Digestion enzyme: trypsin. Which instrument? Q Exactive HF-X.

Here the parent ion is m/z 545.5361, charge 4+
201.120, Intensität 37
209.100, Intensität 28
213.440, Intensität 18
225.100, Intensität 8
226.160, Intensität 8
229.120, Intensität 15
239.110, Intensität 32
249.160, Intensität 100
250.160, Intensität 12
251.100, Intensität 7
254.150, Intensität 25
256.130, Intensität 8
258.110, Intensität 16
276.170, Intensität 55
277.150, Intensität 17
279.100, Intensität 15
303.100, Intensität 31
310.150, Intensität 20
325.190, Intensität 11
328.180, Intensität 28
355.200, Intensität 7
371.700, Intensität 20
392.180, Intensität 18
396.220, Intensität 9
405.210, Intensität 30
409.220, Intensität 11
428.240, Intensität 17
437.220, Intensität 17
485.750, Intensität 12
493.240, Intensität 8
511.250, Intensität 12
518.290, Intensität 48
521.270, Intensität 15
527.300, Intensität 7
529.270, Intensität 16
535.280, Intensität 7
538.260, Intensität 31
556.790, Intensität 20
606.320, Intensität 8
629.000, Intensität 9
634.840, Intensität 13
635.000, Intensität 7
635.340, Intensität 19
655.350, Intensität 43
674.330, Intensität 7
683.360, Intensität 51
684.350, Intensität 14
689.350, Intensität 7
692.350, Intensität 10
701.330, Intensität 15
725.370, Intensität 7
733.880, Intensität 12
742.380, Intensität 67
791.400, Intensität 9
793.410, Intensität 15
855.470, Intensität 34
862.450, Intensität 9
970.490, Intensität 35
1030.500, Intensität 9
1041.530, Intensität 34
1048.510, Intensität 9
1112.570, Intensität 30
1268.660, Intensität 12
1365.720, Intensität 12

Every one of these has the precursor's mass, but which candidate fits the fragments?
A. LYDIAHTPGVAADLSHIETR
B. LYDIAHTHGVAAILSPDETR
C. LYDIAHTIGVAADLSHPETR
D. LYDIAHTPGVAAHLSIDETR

The answer is A, LYDIAHTPGVAADLSHIETR. The b and y ion matches total 26 for A, 10 for B, 10 for C and 19 for D.

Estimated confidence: 99%
Fragment assignments:
  225.100 internal-SH
  229.120 internal-DI
  249.160 a_2
  254.150 internal-PGV
  256.130 internal-TPG
  258.110 internal-AAD
  276.170 y_2
  277.150 b_2
  279.100 internal-YD
  310.150 internal-AHT
  325.190 internal-PGVA
  328.180 y_5++
  355.200 internal-TPGV
  371.700 y_6++
  392.180 b_3
  405.210 y_3
  428.240 y_7++
  485.750 y_8++
  511.250 internal-PGVAAD
  518.290 y_4
  521.270 y_9++
  535.280 y_15+++
  556.790 y_10++
  606.320 y_11++
  634.840 y_12++
  635.000 y_18+++
  635.340 y_12++ 13C
  655.350 y_5
  683.360 y_13++
  689.350 y_19+++
  725.370 y_6-NH3
  733.880 y_14++
  742.380 y_6
  793.410 y_15-H2O++
  855.470 y_7
  970.490 y_8
  1041.530 y_9
  1112.570 y_10
  1268.660 y_12
  1365.720 y_13